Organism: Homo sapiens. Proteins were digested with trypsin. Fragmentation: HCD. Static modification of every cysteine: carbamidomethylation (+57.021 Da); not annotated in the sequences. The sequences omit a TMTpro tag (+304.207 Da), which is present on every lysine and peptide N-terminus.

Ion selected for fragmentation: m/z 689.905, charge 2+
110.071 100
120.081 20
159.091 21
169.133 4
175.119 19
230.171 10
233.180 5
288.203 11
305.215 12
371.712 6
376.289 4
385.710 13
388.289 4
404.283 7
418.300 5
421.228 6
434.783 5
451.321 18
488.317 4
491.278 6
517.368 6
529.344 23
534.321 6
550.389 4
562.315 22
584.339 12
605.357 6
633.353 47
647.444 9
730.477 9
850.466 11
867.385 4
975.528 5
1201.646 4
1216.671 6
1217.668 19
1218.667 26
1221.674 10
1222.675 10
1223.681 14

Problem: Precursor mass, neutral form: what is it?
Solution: Neutral mass: 1377.795 Da; formula: (m/z − 1.00728) × 2.

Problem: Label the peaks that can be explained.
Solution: 175.119 y(1) | 288.203 y(2) | 529.344 y(4) | 975.528 y(8) | 404.283 b(1) | 517.368 b(2) | 850.466 b(5) | 376.289 a(1) | 305.215 tag ion

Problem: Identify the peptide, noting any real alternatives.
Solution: VIMSDLQIR
Confidence in the match: confident

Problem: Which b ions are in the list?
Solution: b1, b2 and b5.

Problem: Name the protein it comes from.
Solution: Bromodomain adjacent to zinc finger domain protein 2A (BAZ2A, Q9UIF9), residues 1528 to 1536.

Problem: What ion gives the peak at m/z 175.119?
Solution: Assignment for m/z 175.119: y(1), i.e. the last residue (R), charge 1+.

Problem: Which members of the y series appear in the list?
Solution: y1, y2, y4 and y8.